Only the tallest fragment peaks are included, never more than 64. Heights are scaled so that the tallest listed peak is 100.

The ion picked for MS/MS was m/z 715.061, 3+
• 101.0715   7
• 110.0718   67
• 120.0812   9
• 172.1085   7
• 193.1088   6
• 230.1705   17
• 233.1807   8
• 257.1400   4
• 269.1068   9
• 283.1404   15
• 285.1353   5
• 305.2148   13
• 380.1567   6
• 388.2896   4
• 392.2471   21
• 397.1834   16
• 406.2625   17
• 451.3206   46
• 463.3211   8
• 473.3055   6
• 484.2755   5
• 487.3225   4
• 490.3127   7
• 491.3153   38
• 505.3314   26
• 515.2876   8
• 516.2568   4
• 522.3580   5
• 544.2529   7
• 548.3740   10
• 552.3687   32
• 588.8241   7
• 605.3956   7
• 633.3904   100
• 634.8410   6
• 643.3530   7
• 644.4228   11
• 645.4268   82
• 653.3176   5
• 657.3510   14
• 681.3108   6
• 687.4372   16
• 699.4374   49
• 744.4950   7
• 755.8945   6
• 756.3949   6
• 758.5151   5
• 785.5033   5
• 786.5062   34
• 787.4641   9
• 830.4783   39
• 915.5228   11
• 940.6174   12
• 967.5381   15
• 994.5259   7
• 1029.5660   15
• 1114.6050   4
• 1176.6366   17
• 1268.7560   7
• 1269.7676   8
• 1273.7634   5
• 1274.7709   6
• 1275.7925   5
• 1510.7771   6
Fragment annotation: 451.3206 y1+ +K(+304.21), 552.3687 y2+ +T, 699.4374 y3+ +F, 830.4783 y4+ +M, 967.5381 y5+ +H, 484.2755 y5++, 1114.6050 y6+ +F, 1510.7771 y10+, 755.8945 y10++, 406.2625 b1+ +(+304.21)-T, 505.3314 b2+ +V, 633.3904 b3+ +Q, 787.4641 b5+ +PG, 915.5228 b6+ +Q, 1029.5660 b7+ +N, 1176.6366 b8+ +F, 657.3510 b9++ +H, 487.3225 b2-H2O+, 605.3956 a3+, 257.1400 int FH-CO, 269.1068 int HM, 283.1404 int QPG, 285.1353 int FH, 397.1834 int PGQN, 544.2529 int PGQNF, 681.3108 int PGQNFH, 101.0715 Q immonium, 110.0718 H immonium, 120.0812 F immonium, 305.2148 tag ion, 756.3949 y10++ isotope
Candidate sequences:
1) (+304.21)-TVQPGQNFHMFTK(+304.21) 99%
Mods: a TMTpro tag on the N-terminus and a TMTpro tag on K13; Elemental formula: C85[13C]14H153N21[15N]4O25S; Calculated monoisotopic mass: 2142.1541 Da; Species: Homo sapiens; Neutral mass: 2142.161 Da; Cleavage: one end was not made by the enzyme

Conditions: Sample from Homo sapiens. Recorded for this sample: material: cells; health: childhood B cell precursor acute lymphoblastic leukemia; extract: soluble protein after heat treatment; fraction: 57. Cleaved with trypsin. Instrument used: Q Exactive HF. Fragmentation used: HCD.